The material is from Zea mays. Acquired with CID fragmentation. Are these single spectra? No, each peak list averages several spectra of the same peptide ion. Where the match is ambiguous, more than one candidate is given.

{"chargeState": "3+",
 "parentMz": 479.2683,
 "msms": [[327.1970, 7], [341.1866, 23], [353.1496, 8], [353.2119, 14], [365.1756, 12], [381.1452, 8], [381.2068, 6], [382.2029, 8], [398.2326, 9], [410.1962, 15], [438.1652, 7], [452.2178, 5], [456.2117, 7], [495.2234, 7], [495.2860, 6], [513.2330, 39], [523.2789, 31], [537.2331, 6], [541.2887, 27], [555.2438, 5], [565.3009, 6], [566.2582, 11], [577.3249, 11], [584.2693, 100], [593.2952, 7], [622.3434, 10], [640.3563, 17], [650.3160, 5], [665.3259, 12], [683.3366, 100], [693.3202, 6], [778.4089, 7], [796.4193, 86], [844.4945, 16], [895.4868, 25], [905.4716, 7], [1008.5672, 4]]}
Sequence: ELANLVIVAGDHGK [0.99]
Explained intensity: 80%; Bond coverage: 8 of 13; Protein match: Sucrose synthase 1 (SH-1, P04712); Position in protein: 597-610; Species: Zea mays; Residues whose order the peaks leave open: E1-N4, H12-K14
Fragment assignments:
  341.19 y3
  456.21 y4
  513.23 y5
  584.27 y6
  683.34 y7
  796.42 y8
  895.49 y9
  1008.57 y10
  541.29 b5
  640.36 b6
  495.22 y5-H2O
  566.26 y6-H2O
  665.33 y7-H2O
  778.41 y8-H2O
  410.20 b4-H2O
  523.28 b5-H2O
  622.34 b6-H2O
  327.20 internal NLV
  381.15 internal AGDH
  398.23 internal ANLV